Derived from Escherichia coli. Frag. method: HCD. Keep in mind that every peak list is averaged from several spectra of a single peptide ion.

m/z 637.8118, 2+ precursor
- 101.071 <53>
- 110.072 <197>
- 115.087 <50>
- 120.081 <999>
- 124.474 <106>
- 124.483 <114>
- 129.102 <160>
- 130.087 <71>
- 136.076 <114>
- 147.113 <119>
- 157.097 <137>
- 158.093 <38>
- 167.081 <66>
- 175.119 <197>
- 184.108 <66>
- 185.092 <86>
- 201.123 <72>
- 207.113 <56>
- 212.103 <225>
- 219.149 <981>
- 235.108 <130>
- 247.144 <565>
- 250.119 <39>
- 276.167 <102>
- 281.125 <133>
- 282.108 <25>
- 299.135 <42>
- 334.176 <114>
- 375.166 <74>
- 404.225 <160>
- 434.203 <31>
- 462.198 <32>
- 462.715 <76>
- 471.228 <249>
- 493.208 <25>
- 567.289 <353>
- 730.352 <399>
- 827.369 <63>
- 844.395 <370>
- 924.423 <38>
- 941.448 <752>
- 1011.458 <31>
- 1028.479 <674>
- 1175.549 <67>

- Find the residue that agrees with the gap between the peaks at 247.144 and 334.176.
  With a residue mass of 87.032, serine (S) matches the gap of 87.032.

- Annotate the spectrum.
  imm. F at 120.08; a2 at 219.15; y7 at 941.45; y8 at 1028.48; b2 at 247.14; y5 at 730.35; y6 at 844.40; y4 at 567.29; y7++ at 471.23; internal PN at 212.10; y1 at 175.12; y3 at 404.23; internal SP-CO at 157.10; internal SPN-H2O at 281.13; internal FS at 235.11; b3 at 334.18; imm. Y at 136.08; y2 at 276.17; internal SP at 185.09; y7-NH3++ at 462.72; internal PNY at 375.17; y9 at 1175.55; internal SP-H2O at 167.08; internal PN-CO at 184.11; y6-NH3 at 827.37; internal FS-CO at 207.11; imm. Q at 101.07; internal SPN at 299.14; y1-NH3 at 158.09; y7-NH3 at 924.42; internal SPNY at 462.20; y8-NH3 at 1011.46

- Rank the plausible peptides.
  VFSPNYYQTR (secure)